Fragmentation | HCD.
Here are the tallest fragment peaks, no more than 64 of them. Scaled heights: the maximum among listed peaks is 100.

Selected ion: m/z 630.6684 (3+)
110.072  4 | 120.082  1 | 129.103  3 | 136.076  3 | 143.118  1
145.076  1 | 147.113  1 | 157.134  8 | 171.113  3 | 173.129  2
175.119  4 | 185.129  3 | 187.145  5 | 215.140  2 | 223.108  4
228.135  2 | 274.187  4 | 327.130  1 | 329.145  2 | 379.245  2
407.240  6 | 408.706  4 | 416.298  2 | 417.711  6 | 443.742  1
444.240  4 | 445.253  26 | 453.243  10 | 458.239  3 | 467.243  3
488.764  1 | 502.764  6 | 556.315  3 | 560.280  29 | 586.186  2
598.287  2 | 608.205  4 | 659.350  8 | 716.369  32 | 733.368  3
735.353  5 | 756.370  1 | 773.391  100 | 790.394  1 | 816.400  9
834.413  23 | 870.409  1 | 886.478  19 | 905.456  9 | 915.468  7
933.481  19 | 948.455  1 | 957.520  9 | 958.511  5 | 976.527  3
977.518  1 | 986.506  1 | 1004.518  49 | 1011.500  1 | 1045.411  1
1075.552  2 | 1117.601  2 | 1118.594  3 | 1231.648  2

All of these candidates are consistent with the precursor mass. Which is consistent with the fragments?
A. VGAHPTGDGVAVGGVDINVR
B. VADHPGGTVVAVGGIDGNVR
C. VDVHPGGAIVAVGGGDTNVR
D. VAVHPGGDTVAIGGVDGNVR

Option: D; peptide: VAVHPGGDTVAIGGVDGNVR.

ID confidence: high
Fragment matches: 175.12 y1, 274.19 y2, 445.25 y4, 560.28 y5, 659.35 y6, 716.37 y7, 773.39 y8, 886.48 y9, 443.74 y9++, 957.52 y10, 171.11 b2, 407.24 b4, 733.37 b8, 834.41 b9, 417.71 b9++, 933.48 b10, 467.24 b10++, 1004.52 b11, 502.76 b11++, 1117.60 b12, 1231.65 b14, 756.37 y8-NH3, 816.40 b9-H2O, 408.71 b9-H2O++, 915.47 b10-H2O, 458.24 b10-H2O++, 986.51 b11-H2O, 143.12 a2, 379.25 a4, 976.53 a11, 157.13 int(AI-CO), 185.13 int(AI), 228.14 int(IGG), 327.13 int(PGGD), 329.15 int(GGVD), 110.07 immonium H